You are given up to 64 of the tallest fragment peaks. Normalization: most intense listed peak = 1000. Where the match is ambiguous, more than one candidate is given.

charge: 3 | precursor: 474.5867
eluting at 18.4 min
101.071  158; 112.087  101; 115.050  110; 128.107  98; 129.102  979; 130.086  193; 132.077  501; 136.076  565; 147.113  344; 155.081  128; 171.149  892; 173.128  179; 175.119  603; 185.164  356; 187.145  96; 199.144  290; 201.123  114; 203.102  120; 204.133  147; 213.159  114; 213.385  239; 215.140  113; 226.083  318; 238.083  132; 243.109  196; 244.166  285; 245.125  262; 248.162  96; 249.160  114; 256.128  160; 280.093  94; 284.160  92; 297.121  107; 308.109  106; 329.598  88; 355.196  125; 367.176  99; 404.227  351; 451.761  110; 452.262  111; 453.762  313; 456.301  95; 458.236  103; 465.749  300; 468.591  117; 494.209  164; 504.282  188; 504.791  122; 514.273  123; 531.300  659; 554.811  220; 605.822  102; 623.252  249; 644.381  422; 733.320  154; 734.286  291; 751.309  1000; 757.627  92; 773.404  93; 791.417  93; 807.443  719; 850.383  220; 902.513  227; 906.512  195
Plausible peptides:
* NQATTVYINNRK (99%)
Mods: none; Elemental formula: C60H100N20O20; Explained intensity: 40%; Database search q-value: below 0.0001; Neutral mass: 1420.738 Da
Matched peaks: 101.071: immonium Q; 112.087: immonium R-NH3; 129.102: y1-H2O; 130.086: y1-NH3; 136.076: immonium Y; 147.113: y1; 226.083: b2-NH3; 243.109: b2; 297.121: b3-NH3; 404.227: y6++; 453.762: y7++; 468.591: p-H2O+++; 504.282: y8++; 514.273: y4-NH3; 531.300: y4; 554.811: y9++; 644.381: y5; 807.443: y6; 906.512: y7

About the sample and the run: Sample source (organism): Maribacter sp. MAR_2009_72. Recorded for this sample: strain: MAR_2009_72 (DSM 29384); material: cells; medium: HaHa_100V with 0.3 g/L casamino acids; treatment: galactose; dose: 2 g/L; time: harvest at OD600 0.25. Digestion protease: trypsin. Fragmentation: HCD; instrument: Q Exactive HF.